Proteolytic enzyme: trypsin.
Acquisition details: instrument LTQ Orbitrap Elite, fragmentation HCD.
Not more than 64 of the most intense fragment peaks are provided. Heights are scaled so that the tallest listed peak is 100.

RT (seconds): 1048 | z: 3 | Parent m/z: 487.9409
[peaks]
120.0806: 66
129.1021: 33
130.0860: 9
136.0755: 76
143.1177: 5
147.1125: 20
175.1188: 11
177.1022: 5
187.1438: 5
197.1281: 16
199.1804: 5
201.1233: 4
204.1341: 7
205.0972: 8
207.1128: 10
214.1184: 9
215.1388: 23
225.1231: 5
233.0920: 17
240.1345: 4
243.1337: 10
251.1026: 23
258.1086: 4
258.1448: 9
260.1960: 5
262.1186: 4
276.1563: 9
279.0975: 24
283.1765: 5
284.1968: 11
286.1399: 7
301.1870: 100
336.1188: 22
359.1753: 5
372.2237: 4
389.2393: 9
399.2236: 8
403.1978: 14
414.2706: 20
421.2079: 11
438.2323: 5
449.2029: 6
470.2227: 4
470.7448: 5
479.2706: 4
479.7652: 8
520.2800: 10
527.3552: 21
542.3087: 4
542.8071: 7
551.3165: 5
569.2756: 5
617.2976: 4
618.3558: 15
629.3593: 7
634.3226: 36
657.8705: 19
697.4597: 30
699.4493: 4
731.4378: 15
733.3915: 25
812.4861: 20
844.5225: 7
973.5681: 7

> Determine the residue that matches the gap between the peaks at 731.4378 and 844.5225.
The two peaks differ by 113.0847; this matches leucine or isoleucine (L/I), residue mass 113.0841.

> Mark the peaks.
120.0806  imm F
129.1021  y1-H2O
147.1125  y1
657.8705  y12²⁺
618.3558  y5
731.4378  y6
130.0860  y1-NH3
214.1184  int(GGV)
205.0972  b2
542.8071  y9-NH3²⁺
844.5225  y7
629.3593  y11²⁺
973.5681  y8
177.1022  a2
551.3165  y9²⁺
262.1186  b3
542.3087  y9-H2O²⁺

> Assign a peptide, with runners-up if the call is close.
FGGVQELLSQQKK (0.99)
Probably co-isolated: YDGIILPGK (2+), giving y2 204.1341, b2 279.0975, y3 301.1870, b3 336.1188, y4 414.2706, b4 449.2029, y5 527.3552, y7 697.4597, y8 812.4861